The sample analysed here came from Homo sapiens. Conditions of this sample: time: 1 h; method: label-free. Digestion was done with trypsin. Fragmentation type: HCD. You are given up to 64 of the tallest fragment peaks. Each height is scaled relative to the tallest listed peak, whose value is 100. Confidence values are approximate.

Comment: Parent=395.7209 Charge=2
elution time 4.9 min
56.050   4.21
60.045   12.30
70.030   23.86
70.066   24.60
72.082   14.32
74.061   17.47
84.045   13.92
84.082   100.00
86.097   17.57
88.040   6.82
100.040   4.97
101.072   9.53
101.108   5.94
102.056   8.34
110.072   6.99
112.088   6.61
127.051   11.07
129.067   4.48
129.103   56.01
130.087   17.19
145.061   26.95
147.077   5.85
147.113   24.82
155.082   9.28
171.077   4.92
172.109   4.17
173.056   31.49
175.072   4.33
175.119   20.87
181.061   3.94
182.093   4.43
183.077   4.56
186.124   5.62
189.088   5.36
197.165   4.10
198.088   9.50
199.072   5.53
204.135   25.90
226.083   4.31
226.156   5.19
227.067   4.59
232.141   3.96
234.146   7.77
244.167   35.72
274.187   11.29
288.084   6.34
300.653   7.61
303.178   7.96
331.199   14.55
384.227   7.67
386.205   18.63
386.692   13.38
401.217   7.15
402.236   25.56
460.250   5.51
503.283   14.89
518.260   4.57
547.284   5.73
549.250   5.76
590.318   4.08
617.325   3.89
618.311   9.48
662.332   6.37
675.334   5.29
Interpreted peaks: 147.113 [y1] | 204.135 [y2] | 549.250 [y5] | 662.332 [y6] | 129.103 [y1-H2O] | 130.087 [y1-NH3] | 186.124 [y2-H2O] | 101.108 [a1] | 74.061 [imm(T)] | 84.045 [imm(E-H2O)] | 84.082 [imm(K-NH3)] | 86.097 [imm(L/I)] | 88.040 [imm(D)] | 102.056 [imm(E)]
Sequence: KLETDGK (90%)
PTMs: none | Elemental formula: C33H59N9O13 | Calculated mass: 789.4232 Da | Precursor error: +5.1 ppm | Intensity explained: 38% | Backbone bonds with an ion: 4 of 6 | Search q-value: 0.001 | Residues the ladder does not order: E3-D5